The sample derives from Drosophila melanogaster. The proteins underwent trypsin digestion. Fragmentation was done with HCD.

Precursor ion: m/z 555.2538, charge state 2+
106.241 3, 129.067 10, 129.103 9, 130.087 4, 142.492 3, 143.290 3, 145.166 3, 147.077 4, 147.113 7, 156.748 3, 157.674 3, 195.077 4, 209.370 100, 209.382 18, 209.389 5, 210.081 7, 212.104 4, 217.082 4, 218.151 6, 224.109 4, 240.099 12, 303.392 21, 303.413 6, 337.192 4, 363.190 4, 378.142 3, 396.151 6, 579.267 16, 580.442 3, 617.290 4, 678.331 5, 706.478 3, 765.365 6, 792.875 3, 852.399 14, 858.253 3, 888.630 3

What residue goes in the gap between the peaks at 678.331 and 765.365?
The residue mass of serine (S) is 87.032, which matches the gap of 87.034.

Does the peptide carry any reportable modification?
Modifications to report: none.

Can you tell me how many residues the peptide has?
Residues: 10.

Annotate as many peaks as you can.
129.103 = y1-18, 130.087 = y1-17, 147.113 = y1, 240.099 = b2-18, 363.190 = y3, 579.267 = y5, 678.331 = y6, 765.365 = y7, 852.399 = y8

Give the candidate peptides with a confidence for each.
EQSSVSETDK (0.99)